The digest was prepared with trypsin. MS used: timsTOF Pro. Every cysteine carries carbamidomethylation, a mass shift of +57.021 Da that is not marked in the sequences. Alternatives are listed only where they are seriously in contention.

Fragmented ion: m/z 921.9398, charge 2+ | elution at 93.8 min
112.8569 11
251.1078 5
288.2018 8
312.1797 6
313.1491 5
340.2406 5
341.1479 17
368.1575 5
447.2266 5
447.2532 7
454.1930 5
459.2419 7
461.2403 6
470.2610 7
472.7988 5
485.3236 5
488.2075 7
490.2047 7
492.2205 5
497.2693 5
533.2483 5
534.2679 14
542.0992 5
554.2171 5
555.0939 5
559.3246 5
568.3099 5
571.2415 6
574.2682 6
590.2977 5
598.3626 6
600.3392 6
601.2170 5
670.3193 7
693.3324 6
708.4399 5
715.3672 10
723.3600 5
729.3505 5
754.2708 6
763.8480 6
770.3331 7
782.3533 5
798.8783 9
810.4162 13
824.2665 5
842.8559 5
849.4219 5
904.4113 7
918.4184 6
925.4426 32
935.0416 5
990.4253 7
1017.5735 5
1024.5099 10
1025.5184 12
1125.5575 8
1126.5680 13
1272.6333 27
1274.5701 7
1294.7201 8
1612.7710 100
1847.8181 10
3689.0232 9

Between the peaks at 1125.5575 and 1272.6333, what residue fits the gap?
The distance between the peaks is 147.0758, which fits the residue mass of phenylalanine (F), 147.0684.

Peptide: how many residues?
Its length is 15 residues.

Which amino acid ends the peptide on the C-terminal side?
Arginine [R].

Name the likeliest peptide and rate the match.
TEPDQFTVDYIMDLR
Match probability: 99%

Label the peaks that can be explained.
{"288.2018": "y2", "534.2679": "y4", "810.4162": "y6", "925.4426": "y7", "1024.5099": "y8", "1125.5575": "y9", "1272.6333": "y10", "1612.7710": "y13", "571.2415": "b5", "918.4184": "b8", "1025.5184": "y8+i"}